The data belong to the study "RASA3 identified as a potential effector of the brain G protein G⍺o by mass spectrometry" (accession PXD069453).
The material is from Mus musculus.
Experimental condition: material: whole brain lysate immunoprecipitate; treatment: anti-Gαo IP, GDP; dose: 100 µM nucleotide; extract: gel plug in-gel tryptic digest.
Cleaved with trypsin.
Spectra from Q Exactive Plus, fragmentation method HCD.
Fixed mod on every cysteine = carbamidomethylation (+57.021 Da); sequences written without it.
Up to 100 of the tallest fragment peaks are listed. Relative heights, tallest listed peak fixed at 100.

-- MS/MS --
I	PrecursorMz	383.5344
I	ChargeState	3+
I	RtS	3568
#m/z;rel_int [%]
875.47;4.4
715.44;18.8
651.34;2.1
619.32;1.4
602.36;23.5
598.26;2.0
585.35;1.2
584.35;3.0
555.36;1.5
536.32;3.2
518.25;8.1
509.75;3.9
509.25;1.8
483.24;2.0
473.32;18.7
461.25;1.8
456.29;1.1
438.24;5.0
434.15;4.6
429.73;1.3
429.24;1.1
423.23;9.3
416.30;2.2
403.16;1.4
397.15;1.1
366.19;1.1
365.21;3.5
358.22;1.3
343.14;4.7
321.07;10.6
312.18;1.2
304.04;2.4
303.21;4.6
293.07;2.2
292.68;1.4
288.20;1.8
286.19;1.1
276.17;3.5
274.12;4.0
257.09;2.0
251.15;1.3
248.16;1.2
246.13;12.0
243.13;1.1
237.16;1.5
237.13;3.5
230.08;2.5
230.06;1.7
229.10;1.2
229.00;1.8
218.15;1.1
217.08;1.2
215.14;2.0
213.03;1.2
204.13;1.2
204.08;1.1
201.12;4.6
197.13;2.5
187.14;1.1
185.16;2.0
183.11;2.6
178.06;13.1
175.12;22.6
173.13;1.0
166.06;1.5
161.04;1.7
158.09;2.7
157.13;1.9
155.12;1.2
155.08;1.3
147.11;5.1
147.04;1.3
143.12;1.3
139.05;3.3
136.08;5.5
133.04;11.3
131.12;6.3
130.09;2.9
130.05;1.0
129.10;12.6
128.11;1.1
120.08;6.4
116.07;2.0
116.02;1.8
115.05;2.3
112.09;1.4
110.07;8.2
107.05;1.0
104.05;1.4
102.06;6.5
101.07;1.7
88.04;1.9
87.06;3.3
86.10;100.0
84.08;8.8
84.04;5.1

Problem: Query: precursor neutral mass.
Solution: With 1.00728 as the proton mass, (m/z − 1.00728) × 3 = 1147.581 Da.

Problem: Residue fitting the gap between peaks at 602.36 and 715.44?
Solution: Peak-to-peak difference 113.08; matches leucine or isoleucine (L/I), residue mass 113.08.

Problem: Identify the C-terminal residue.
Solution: Arginine [R].

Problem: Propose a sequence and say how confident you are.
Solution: ICCLEGLKR (confidence 99%)

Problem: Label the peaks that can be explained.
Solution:
  84.04 imm E-H2O
  84.08 imm K-NH3
  86.10 imm L/I
  102.06 imm E
  112.09 imm R-NH3
  133.04 imm C(cam)
  158.09 y1-NH3
  175.12 y1
  215.14 int. LE-CO
  237.16 y4++
  243.13 int. LE
  246.13 a2
  274.12 b2
  286.19 y2-NH3
  292.68 y5-H2O++
  293.07 int. CC-CO
  303.21 y2
  321.07 int. CC
  358.22 y6++
  416.30 y3
  429.24 y7-H2O++
  429.73 y7-NH3++
  434.15 b3
  438.24 y7++
  456.29 y4-NH3
  473.32 y4
  509.25 y8-H2O++
  509.75 y8-NH3++
  518.25 y8++
  584.35 y5-H2O
  602.36 y5
  715.44 y6
  875.47 y7

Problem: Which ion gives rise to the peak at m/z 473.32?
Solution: The signal at m/z 473.32 corresponds to y4, namely the last 4 residues (GLKR), charge 1+.